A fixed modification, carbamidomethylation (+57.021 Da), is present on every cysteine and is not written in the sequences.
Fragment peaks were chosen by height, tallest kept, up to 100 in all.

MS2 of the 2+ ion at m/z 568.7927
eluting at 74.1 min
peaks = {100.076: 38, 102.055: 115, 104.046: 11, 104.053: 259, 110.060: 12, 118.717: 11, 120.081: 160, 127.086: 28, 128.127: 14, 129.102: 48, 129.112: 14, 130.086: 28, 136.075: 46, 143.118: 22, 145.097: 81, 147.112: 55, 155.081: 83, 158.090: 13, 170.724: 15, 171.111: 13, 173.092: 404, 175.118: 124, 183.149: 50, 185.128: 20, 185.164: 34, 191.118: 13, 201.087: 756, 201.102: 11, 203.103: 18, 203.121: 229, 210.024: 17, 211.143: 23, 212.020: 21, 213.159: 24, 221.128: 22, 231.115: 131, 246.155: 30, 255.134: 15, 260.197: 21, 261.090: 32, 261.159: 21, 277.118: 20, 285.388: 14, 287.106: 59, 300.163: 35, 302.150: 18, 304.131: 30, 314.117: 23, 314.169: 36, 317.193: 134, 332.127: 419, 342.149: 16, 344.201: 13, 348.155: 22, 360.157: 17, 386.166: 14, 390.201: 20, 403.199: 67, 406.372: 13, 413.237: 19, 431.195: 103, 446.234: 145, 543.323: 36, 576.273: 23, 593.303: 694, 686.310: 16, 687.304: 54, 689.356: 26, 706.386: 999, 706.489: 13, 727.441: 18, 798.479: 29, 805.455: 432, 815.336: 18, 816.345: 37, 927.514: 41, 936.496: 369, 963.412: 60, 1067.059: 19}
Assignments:
| m/z | ion |
|---|---|
| 102.055 | imm E |
| 104.053 | imm M |
| 120.081 | imm F |
| 129.112 | imm R |
| 158.090 | y1-NH3+ |
| 173.092 | a2+ |
| 175.118 | y1+ |
| 185.164 | internal-VI-CO |
| 201.087 | b2+ |
| 203.121 | internal-MV-CO |
| 213.159 | internal-VI |
| 231.115 | internal-MV |
| 246.155 | y2+ |
| 261.090 | internal-EM |
| 261.159 | internal-IF |
| 277.118 | internal-FE |
| 300.163 | y3-NH3+ |
| 304.131 | a3+ |
| 314.117 | b3-H2O+ |
| 317.193 | y3+ |
| 332.127 | b3+ |
| 342.149 | internal-EMV-H2O |
| 344.201 | internal-MVI |
| 348.155 | internal-FEA |
| 360.157 | internal-EMV |
| 390.201 | internal-IFE |
| 403.199 | a4+ |
| 431.195 | b4+ |
| 446.234 | y4+ |
| 576.273 | y5-NH3+ |
| 593.303 | y5+ |
| 689.356 | y6-NH3+ |
| 706.386 | y6+ |
| 805.455 | y7+ |
| 936.496 | y8+ |
Call: AEMVIFEAAR
Est. probability: 99%
Calculated monoisotopic mass: 1135.5696 Da
Bond coverage: 8 of 9
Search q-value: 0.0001
Precursor neutral mass: 1135.571 Da
Residues whose order the peaks leave open: A1-E2

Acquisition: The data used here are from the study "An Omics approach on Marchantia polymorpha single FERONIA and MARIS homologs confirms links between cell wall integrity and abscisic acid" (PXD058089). Derived from Marchantia polymorpha. Experimental condition: run type: fraction series; material: thallus with rhizoids; pooled conditions: Tak-1, Tak-2, Mpfer-1, Mpmri-1; extract: strong cation exchange fractionation; fraction: SCX fraction 7. The digest was prepared with trypsin. MS/MS on Q Exactive Plus, fragmentation by HCD.